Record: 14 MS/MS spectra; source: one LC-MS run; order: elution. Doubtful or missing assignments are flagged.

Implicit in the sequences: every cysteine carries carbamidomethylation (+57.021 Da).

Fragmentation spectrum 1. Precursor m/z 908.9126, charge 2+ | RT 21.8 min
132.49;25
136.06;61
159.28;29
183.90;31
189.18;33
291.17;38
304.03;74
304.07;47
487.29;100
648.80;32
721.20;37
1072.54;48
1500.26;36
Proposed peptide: DSGSPETAGEGENVPVSGK
Conf.: tentative, 60%
Identified fragments: 291.17 (y3+); 487.29 (y5+); 1072.54 (y11+)

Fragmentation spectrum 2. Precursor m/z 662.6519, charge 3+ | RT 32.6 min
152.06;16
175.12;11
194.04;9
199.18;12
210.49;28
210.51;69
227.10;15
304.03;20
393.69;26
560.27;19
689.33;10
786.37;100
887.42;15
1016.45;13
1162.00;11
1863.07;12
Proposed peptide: LLNATAEEQETPEEAANR
Conf.: good, 90%
Backbone bonds with an ion: 6 of 17
Species: Toxoplasma gondii
Residues the ladder does not order: L1-Q9, E14-N17
Identified fragments: 175.12 (y1+); 199.18 (a2+); 227.10 (int. PE); 393.69 (y7++); 560.27 (y5+); 689.33 (y6+); 786.37 (y7+); 887.42 (y8+); 1016.45 (y9+)

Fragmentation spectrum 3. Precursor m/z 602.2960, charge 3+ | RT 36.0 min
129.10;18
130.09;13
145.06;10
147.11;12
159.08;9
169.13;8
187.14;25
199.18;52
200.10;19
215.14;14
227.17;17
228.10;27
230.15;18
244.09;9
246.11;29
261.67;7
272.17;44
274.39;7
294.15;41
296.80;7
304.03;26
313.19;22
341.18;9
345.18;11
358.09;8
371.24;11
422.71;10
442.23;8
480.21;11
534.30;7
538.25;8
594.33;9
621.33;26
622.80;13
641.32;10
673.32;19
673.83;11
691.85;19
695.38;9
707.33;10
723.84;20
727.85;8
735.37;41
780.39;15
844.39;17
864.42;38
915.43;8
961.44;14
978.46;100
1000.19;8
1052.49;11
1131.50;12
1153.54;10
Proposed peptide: SGTLTTLDTAHNIADM(ox)K
Conf.: firm, 99%
Backbone bonds with an ion: 12 of 16
Species: Toxoplasma gondii
Residues the ladder does not order: S1-G2, D8-T9, N12-I13, A14-D15
Identified fragments: 129.10 (y1-H2O+); 130.09 (y1-NH3+); 145.06 (b2+); 147.11 (y1+); 228.10 (b3-H2O+); 230.15 (y2-CH4SO+); 246.11 (b3+); 294.15 (y2+); 341.18 (b4-H2O+); 442.23 (b5-H2O+); 480.21 (y4+); 622.80 (y11++); 641.32 (y12-CH4SO++); 673.32 (y12++); 691.85 (y13-CH4SO++); 707.33 (y6+); 723.84 (y13++); 780.39 (y14++); 844.39 (y7+); 915.43 (y8+); 1131.50 (y10+)
Probable second peptide in the scan: LLNENSYVPR (2+), giving 227.17 (b2+); 272.17 (y2+); 371.24 (y3+); 534.30 (y4+); 621.33 (y5+); 735.37 (y6+); 864.42 (y7+); 978.46 (y8+)

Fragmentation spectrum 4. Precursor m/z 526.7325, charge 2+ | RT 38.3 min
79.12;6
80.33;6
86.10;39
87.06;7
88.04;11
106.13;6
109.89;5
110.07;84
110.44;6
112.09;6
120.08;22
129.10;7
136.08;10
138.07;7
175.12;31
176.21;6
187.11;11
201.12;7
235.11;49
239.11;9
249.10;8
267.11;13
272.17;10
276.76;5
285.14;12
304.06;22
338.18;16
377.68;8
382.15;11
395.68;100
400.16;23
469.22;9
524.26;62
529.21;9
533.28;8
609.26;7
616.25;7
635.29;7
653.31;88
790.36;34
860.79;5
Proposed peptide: DFHEWYR
Conf.: firm, 99%
Backbone bonds with an ion: 6 of 6
Residues the ladder does not order: none
Identified fragments: 88.04 (a1+); 110.07 (imm(H)); 112.09 (imm(R-NH3)); 120.08 (imm(F)); 136.08 (imm(Y)); 175.12 (y1+); 235.11 (a2+); 239.11 (int. HE-CO); 249.10 (int. HE-H2O); 267.11 (int. HE); 285.14 (int. FH); 338.18 (y2+); 382.15 (b3-H2O+); 395.68 (y5++); 400.16 (b3+); 469.22 (y6++); 524.26 (y3+); 529.21 (b4+); 616.25 (int. HEWY); 635.29 (y4-H2O+); 653.31 (y4+); 790.36 (y5+)

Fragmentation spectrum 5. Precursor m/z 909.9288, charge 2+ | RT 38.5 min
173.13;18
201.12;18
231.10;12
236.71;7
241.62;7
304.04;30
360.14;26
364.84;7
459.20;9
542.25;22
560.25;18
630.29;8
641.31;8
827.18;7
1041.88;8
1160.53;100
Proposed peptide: TVTEEVPIEDEEAETK
Conf.: tentative, 60%
Identified fragments: 173.13 (a2+); 201.12 (b2+); 231.10 (int. TE); 360.14 (int. TEE); 542.25 (b5-H2O+); 560.25 (b5+); 630.29 (y11++); 641.31 (b6-H2O+); 1160.53 (y10+)

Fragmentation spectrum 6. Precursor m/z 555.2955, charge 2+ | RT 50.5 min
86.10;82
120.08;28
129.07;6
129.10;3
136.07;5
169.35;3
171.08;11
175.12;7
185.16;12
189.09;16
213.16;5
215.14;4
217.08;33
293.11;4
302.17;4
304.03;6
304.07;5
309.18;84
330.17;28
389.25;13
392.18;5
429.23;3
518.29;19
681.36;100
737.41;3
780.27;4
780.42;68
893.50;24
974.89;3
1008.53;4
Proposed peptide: TDIVYEITR
Conf.: firm, 99%
Backbone bonds with an ion: 7 of 8
Species: Toxoplasma gondii
Residues the ladder does not order: I7-T8
Identified fragments: 86.10 (imm(L/I)); 136.07 (imm(Y)); 175.12 (y1+); 185.16 (int. IV-CO); 189.09 (a2+); 213.16 (int. IV); 215.14 (int. IT); 217.08 (b2+); 293.11 (int. YE); 302.17 (a3+); 330.17 (b3+); 389.25 (y3+); 429.23 (b4+); 518.29 (y4+); 681.36 (y5+); 780.42 (y6+); 893.50 (y7+); 1008.53 (y8+)

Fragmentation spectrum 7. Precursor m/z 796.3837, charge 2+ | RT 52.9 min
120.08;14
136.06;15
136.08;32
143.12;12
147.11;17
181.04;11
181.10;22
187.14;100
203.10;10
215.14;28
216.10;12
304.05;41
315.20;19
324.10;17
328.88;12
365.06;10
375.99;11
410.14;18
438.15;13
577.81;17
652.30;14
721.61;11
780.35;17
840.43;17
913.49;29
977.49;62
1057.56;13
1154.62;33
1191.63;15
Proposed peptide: YCNPGPLQFAEPAK
Conf.: good, 90%
Backbone bonds with an ion: 5 of 13
Species: Toxoplasma gondii
Residues the ladder does not order: Y1-C2, G5-E11, P12-A13
Identified fragments: 120.08 (imm(F)); 136.08 (imm(Y)); 147.11 (y1+); 315.20 (y3+); 324.10 (b2+); 438.15 (b3+); 577.81 (y11++); 1057.56 (y10+); 1154.62 (y11+)

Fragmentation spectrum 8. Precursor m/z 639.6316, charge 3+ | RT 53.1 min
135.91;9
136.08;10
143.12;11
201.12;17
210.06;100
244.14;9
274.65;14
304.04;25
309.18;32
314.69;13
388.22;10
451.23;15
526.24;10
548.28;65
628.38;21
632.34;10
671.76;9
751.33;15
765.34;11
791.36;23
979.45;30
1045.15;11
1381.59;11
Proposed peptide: VEGLHNDVDFNEPFER
Conf.: good, 90%
Backbone bonds with an ion: 6 of 15
Species: Toxoplasma gondii
Residues the ladder does not order: V1-H5, N6-D7, V8-D9, N11-E12, F14-R16
Identified fragments: 201.12 (a2+); 274.65 (y4++); 451.23 (y3+); 548.28 (y4+); 751.33 (y12-NH3++); 765.34 (b7+); 791.36 (y6+); 979.45 (b9+); 1381.59 (y11+)

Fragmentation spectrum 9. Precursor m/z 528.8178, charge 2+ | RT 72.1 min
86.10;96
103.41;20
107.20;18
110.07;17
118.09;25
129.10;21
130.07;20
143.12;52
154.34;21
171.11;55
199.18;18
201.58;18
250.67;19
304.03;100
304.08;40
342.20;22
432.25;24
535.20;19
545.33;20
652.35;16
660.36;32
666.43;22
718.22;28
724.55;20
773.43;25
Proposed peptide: AVLLDLVEGK
Conf.: firm, 99%
Backbone bonds with an ion: 5 of 9
Species: Toxoplasma gondii
Residues the ladder does not order: A1-V2, V7-K10
Identified fragments: 86.10 (imm(L/I)); 129.10 (y1-H2O+); 143.12 (a2+); 171.11 (b2+); 342.20 (int. LLD); 432.25 (y4+); 545.33 (y5+); 660.36 (y6+); 773.43 (y7+)

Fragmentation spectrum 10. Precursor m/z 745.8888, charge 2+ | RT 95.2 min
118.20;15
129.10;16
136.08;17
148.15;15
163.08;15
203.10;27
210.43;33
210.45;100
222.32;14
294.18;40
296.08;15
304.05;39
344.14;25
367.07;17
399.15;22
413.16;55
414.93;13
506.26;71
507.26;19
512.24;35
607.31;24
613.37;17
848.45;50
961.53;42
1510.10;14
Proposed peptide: DDLSVLGALTPDFK
Conf.: good, 90%
Backbone bonds with an ion: 6 of 13
Species: Toxoplasma gondii
Residues the ladder does not order: D1-L3, S4-V5, G7-L9, P11-D12, F13-K14
Identified fragments: 129.10 (y1-H2O+); 294.18 (y2+); 344.14 (b3+); 413.16 (b4-H2O+); 506.26 (y4+); 512.24 (b5-H2O+); 607.31 (y5+); 848.45 (y8+); 961.53 (y9+)

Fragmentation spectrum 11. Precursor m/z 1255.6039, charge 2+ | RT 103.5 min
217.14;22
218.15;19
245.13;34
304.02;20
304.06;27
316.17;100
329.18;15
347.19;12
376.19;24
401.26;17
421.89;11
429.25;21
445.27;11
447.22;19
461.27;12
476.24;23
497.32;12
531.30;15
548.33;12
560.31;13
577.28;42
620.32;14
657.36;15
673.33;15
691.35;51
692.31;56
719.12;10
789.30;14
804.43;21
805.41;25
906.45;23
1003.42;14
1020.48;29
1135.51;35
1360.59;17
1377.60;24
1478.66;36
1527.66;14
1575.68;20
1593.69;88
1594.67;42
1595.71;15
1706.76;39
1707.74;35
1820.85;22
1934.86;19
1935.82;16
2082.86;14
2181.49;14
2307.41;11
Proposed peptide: MLALFDLIDTNQDNTIDTEEAK
Conf.: firm, 99%
Backbone bonds with an ion: 18 of 21
Species: Toxoplasma gondii
Residues the ladder does not order: M1-L2, N11-Q12, A21-K22
Identified fragments: 217.14 (a2+); 218.15 (y2+); 245.13 (b2+); 316.17 (b3+); 329.18 (y3-H2O+); 347.19 (y3+); 376.19 (int. LFD); 401.26 (a4+); 429.25 (b4+); 447.22 (int. ALFD); 476.24 (y4+); 577.28 (y5+); 673.33 (b6-H2O+); 691.35 (b6+); 692.31 (y6+); 804.43 (b7+); 805.41 (y7+); 906.45 (y8+); 1020.48 (y9+); 1135.51 (y10+); 1360.59 (y12-NH3+); 1377.60 (y12+); 1478.66 (y13+); 1575.68 (y14-H2O+); 1593.69 (y14+); 1706.76 (y15+); 1934.86 (y17+)

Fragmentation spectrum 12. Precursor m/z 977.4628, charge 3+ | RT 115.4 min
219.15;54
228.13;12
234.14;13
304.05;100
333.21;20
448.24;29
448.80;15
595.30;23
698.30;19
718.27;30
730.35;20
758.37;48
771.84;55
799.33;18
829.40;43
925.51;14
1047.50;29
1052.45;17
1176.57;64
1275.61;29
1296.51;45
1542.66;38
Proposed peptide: FVGTSTHPEDNIEDLVEAFAYFDVSK
Conf.: good, 90%
Backbone bonds with an ion: 11 of 25
Species: Toxoplasma gondii
Residues the ladder does not order: F1-H7, P8-D14, A18-F19, S25-K26
Identified fragments: 219.15 (a2+); 228.13 (int. NI); 234.14 (y2+); 333.21 (y3+); 448.24 (y4+); 595.30 (y5+); 730.35 (b7+); 758.37 (y6+); 771.84 (b14++); 829.40 (y7+); 1047.50 (y9+); 1176.57 (y10+); 1275.61 (y11+); 1542.66 (b14+)

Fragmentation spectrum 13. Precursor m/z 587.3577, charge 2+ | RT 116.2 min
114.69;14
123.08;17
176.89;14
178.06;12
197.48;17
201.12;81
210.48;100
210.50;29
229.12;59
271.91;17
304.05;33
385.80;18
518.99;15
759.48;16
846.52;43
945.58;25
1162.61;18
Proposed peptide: DLVSSLVSILK
Conf.: tentative, 60%
Identified fragments: 201.12 (a2+); 229.12 (b2+); 846.52 (y8+); 945.58 (y9+)

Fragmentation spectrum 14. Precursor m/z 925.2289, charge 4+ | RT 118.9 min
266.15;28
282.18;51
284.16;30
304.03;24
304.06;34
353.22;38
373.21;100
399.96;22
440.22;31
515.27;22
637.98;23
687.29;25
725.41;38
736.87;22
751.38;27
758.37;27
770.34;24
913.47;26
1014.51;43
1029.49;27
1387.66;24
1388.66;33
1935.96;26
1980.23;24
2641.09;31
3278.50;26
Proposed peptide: LLPLEAM(ox)ETPEFLQLQNEISSSLSTGQPIAAPSVA
Conf.: tentative, 60%
Identified fragments: 266.15 (int. PSV-H2O); 282.18 (int. PIA); 284.16 (int. PSV); 353.22 (int. PIAA); 373.21 (y4+); 725.41 (y8+); 913.47 (b8+); 1014.51 (b9+); 1387.66 (b12+); 1388.66 (b12+ 13C)

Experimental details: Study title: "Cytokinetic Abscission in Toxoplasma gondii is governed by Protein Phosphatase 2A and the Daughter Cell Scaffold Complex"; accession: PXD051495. Sample source (organism): Toxoplasma gondii. Parasite lysates immunoprecipitated with anti-Ty or anti-myc on protein A beads; iST kit (IP) or urea/trypsin in-solution digestion (input); nanoLC C18 90 min gradient, Q Exactive HF, data-dependent HCD. Digestion protease: trypsin. Mass spectrometer used: Q Exactive HF.